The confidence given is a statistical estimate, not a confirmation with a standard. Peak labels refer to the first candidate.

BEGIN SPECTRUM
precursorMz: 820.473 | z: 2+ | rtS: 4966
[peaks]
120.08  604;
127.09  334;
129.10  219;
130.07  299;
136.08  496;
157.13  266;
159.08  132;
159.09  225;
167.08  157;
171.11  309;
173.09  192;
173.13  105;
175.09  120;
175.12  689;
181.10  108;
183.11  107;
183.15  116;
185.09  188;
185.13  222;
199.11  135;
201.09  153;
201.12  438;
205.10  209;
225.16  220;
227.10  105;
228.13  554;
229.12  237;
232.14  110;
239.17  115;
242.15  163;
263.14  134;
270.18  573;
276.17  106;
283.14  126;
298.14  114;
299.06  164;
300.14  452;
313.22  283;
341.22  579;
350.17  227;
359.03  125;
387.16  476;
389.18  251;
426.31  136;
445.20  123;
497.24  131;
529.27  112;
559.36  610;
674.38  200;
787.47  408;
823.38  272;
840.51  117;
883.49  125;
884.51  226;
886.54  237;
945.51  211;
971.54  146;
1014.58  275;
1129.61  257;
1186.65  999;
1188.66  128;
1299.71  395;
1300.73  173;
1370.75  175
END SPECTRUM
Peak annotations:
175.12 y1
559.36 y5
674.38 y6
787.47 y7
886.54 y8
1014.58 y9
1129.61 y10
1186.65 y11
1299.71 y12
1370.75 y13
171.11 b2
270.18 b3
341.22 b4
313.22 a4
228.13 internal GVA
242.15 internal AIG
Call: IGVAIGDQVLDLSAIR - 99%
Molecular formula: C72H126N20O23 | Explained intensity: 41% | Cleavages seen: 11 of 15 | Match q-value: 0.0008 | Organism: Salpingoeca rosetta

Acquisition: Protein digestion was performed with trypsin.